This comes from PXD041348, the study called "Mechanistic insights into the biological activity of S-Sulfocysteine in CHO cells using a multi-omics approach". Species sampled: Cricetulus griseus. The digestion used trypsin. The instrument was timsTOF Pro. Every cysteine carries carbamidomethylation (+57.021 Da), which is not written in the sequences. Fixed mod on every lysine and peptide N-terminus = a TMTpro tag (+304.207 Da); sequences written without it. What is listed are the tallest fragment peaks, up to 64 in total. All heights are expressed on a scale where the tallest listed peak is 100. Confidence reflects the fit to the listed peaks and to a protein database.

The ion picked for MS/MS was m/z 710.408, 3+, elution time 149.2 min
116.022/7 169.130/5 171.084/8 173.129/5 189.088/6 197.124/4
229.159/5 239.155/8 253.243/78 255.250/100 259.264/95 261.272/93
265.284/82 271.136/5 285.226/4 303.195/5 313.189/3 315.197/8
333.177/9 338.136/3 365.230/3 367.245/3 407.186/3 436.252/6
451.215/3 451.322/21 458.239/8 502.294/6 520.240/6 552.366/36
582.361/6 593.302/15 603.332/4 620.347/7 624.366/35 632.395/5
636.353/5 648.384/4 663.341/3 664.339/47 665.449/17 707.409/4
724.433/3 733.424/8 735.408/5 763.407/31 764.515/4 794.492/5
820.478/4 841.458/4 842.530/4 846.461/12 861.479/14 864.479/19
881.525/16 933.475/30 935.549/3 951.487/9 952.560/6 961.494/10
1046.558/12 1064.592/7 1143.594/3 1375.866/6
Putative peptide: AGCAVTSLLASELTK
Confidence in the match: 0.99
Chemical formula: C80[13C]14H163N19[15N]4O29S | Backbone bonds with an ion: 10 of 14 | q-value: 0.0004 | Observed mass: 2128.202 Da
Matched peaks: 451.322: y1, 552.366: y2, 593.302: b3, 664.339: b4, 665.449: y3, 724.433: y11-H2O 2+, 735.408: a5, 763.407: b5, 794.492: y4, 881.525: y5, 933.475: b7-H2O, 951.487: b7, 952.560: y6, 1046.558: b8-H2O